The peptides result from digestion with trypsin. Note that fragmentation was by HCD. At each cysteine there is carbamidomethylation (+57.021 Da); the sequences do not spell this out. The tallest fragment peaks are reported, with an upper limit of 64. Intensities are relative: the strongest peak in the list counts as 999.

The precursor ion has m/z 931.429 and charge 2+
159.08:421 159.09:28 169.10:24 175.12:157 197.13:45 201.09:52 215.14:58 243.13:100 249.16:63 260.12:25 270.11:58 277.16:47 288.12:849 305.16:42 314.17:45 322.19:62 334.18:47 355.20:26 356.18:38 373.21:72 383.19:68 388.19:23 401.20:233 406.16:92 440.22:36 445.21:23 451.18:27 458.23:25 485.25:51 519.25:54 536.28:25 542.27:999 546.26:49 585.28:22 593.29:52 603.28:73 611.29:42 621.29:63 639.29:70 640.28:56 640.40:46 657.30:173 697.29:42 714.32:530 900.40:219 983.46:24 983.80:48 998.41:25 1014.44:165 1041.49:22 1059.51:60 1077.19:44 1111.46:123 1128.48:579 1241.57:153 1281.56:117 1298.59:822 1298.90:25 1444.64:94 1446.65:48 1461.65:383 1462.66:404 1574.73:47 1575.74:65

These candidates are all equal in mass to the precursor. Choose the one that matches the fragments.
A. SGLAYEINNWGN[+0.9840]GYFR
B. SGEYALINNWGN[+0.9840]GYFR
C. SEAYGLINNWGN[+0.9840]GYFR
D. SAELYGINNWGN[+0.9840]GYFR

D fits best.

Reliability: very strong, 98%
Peaks accounted for: b2 159.08, imm(W) 159.09, y1 175.12, int(AE) 201.09, int(EL-CO) 215.14, int(EL) 243.13, int(LY-CO) 249.16, a3 260.12, b3-H2O 270.11, int(LY) 277.16, b3 288.12, y2-NH3 305.16, int(AEL) 314.17, y2 322.19, int(LYG) 334.18, a4 373.21, b4-H2O 383.19, b4 401.20, y3 485.25, y4 542.27, b5-H2O 546.26, a6 593.29, b6-H2O 603.28, b6 621.29, y5 657.30, y6-NH3 697.29, y6 714.32, y7 900.40, y8 1014.44, y9-NH3 1111.46, y9 1128.48, y10 1241.57, y11-NH3 1281.56, y11 1298.59, y12 1461.65, y12 isotope 1462.66, y13 1574.73, y13 isotope 1575.74